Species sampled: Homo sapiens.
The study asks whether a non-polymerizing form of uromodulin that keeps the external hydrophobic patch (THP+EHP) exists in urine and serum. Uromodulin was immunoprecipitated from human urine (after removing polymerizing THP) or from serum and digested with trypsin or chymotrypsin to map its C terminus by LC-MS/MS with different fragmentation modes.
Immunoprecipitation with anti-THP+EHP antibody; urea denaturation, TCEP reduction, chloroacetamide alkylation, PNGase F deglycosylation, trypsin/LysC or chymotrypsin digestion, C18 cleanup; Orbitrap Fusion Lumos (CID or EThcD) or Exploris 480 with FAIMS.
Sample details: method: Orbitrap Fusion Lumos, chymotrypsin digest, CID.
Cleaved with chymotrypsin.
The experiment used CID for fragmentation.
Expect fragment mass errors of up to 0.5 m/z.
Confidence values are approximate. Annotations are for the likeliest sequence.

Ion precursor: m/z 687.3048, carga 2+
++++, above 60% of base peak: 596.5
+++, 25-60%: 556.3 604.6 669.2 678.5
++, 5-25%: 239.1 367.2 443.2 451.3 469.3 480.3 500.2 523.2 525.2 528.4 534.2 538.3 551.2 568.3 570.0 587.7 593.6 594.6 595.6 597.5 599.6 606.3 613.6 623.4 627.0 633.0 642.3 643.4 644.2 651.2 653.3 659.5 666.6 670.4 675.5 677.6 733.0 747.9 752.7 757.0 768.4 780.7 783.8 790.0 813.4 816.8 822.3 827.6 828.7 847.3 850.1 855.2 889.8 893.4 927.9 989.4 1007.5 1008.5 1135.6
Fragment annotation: 239.1 (y2) | 367.2 (y4) | 480.3 (y5) | 606.3 (b6) | 678.5 (prec-18^2) | 768.4 (y8) | 989.4 (b10-18) | 1007.5 (b10) | 1008.5 (b10 isotope) | 1135.6 (b12)
Candidates:
  ISC(+57.02)TGSSSNIGAGY	probable
Monoisotopic mass: 1372.5929 Da
Mass error: +1.6 ppm
Share of listed intensity explained: 16%
Cleavages seen: 4 of 13
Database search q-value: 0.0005
Measured neutral mass: 1372.595 Da
Specificity: one end was not made by the enzyme
Residues whose order the peaks leave open: I1-S6, S7-N9, G11-A12, G13-Y14